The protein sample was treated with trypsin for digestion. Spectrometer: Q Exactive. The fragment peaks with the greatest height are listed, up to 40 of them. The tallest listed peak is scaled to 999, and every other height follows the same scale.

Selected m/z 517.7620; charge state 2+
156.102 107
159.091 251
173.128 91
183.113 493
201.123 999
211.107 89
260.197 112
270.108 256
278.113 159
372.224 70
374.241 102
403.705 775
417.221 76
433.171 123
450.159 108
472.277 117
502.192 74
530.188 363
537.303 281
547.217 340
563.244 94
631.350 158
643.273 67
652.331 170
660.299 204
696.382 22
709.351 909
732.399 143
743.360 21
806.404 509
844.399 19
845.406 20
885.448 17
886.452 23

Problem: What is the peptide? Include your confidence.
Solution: EVPGDYNIK (confidence 0.99)

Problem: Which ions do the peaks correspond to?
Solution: a2 201.123, y6 709.351, y7++ 403.705, y7 806.404, internal PGDYN 547.217, y4 537.303, internal PGD 270.108, internal PGDYNI 660.299, y5 652.331, internal YN 278.113, internal PGDY 433.171, y2 260.197, internal GDYN 450.159, y3 374.241, b2-H2O 211.107, b6-H2O 643.273